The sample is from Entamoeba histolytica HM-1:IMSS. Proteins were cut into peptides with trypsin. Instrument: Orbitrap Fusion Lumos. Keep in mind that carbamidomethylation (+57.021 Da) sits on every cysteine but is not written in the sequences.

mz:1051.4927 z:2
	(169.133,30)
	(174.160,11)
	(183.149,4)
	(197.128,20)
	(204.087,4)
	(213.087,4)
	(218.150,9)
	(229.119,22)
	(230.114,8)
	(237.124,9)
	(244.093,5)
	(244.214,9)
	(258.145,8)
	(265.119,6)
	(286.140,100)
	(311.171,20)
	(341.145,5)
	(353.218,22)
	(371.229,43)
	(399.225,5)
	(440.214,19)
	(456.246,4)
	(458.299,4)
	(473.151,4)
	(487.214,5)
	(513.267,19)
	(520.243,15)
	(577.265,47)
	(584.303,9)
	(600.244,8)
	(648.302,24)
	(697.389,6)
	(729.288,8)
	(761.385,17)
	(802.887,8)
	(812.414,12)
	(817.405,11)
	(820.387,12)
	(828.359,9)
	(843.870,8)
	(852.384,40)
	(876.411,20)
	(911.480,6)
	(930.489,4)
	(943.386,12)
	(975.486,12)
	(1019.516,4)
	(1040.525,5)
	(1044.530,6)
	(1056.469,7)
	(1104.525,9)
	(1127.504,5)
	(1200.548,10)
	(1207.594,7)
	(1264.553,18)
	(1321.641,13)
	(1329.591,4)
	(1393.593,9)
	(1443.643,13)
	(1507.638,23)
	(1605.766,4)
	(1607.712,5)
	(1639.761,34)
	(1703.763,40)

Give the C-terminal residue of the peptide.
K, that is, lysine.

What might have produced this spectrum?
IDGIPVNECEVDLAGPM[Oxidation]EK (confident, 99%)

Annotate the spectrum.
286.14: b3
577.27: y5
371.23: a4
1703.76: y15
852.38: y15^2
1639.76: y15-CH4SO
169.13: internal-PV-CO
648.30: y6
1507.64: y13
229.12: b2
876.41: y8
311.17: internal-PVN
197.13: internal-PV
440.21: internal-PVNE
513.27: y5-CH4SO
1264.55: y11
761.39: y7
520.24: y4
1443.64: y13-CH4SO
820.39: y15-CH4SO^2
975.49: y9
812.41: y8-CH4SO
1200.55: y11-CH4SO
1104.53: y10
584.30: y6-CH4SO
1393.59: y12
729.29: internal-PVNECE
600.24: internal-PVNEC
843.87: y15-NH3^2
258.15: a3
911.48: y9-CH4SO
697.39: y7-CH4SO
244.09: internal-NE
399.23: b4
1127.50: b10
1040.53: y10-CH4SO
456.25: y4-CH4SO
1329.59: y12-CH4SO